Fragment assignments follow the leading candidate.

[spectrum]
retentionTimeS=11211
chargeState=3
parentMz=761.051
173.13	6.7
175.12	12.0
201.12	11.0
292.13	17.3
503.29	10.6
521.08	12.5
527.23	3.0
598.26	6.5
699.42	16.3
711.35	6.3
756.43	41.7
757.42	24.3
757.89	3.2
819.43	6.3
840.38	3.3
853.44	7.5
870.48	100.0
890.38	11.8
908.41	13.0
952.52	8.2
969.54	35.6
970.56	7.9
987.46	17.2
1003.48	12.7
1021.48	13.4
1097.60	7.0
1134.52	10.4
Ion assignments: 175.12 y1, 503.29 y4, 699.42 y6, 756.43 y7, 870.48 y8, 969.54 y9, 1097.60 y10, 908.41 b8, 1021.48 b9, 853.44 y8-NH3, 952.52 y9-NH3, 890.38 b8-H2O, 1003.48 b9-H2O, 173.13 int SL-CO, 201.12 int SL, 292.13 int YQ
Ranked matches:
#1 QFSLSESELYQVNGPVNLTR - highly likely, 90%
Bond coverage: 9 of 19; From protein: Polyphosphate kinase (ppk, Q88CG4); Position in protein: 318-337; Species: Pseudomonas putida; Measured neutral mass: 2280.131 Da; Order not fixed by the main ion series: Q1-E8, P15-V16, N17-T19

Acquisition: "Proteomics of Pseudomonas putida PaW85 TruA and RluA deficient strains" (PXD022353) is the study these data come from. Sample organism: Pseudomonas putida KT2440. The sample: strain: PaW85 (KT2440 isogenic); material: whole cells; genotype: truA deletion; medium: M9 glucose + casamino acids; time: mid-log phase. Cleavage enzyme: trypsin. Instrument for these spectra: LTQ Orbitrap XL.